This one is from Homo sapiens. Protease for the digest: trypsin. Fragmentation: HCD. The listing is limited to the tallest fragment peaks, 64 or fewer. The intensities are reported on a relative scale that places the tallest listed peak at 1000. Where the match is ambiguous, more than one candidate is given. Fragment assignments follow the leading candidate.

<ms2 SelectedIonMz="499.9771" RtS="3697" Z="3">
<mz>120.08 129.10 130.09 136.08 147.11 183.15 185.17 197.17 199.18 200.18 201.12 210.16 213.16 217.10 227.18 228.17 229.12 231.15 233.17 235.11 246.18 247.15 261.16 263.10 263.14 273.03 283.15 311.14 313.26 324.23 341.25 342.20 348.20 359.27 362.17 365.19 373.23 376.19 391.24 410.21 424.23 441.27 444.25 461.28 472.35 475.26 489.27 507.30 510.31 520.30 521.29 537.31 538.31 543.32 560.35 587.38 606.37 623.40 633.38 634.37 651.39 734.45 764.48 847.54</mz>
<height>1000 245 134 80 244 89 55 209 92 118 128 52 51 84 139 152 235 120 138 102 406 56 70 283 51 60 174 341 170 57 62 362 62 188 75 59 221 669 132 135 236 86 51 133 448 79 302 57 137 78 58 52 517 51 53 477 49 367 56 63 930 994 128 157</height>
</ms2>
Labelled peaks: 147.11 y1 +K, 246.18 y2 +V, 359.27 y3 +L, 472.35 y4 +L, 587.38 y5 +D, 734.45 y6 +F, 847.54 y7 +I, 228.17 b2 +KV, 391.24 b3 +Y, 538.31 b4 +F, 651.39 b5 +L, 764.48 b6 +I, 129.10 y1-H2O, 130.09 y1-NH3, 341.25 y3-H2O, 210.16 b2-H2O, 373.23 b3-H2O, 520.30 b4-H2O, 633.38 b5-H2O, 200.18 a2, 510.31 a4, 623.40 a5, 185.17 int. LV-CO, 199.18 int. LI-CO, 201.12 int. DL-CO, 213.16 int. LV, 227.18 int. LI, 229.12 int. DL, 233.17 int. FL-CO, 235.11 int. FD-CO, 261.16 int. FL, 263.10 int. FD, 263.14 int. VY, 283.15 int. YF-CO, 311.14 int. YF, 342.20 int. DLL, 376.19 int. IFD, 410.21 int. VYF, 424.23 int. YFL, 441.27 int. DLLV, 489.27 int. LIFD, 537.31 int. YFLI, 120.08 immonium F, 136.08 immonium Y
Peptide: KVYFLIFDLLVK
Confidence in the match: 99%
Modified residues: none; Elemental formula: C77H120N14O16; Intensity explained: 87%; Neutral mass: 1496.909 Da; Order not shown by the fragments: K1-V2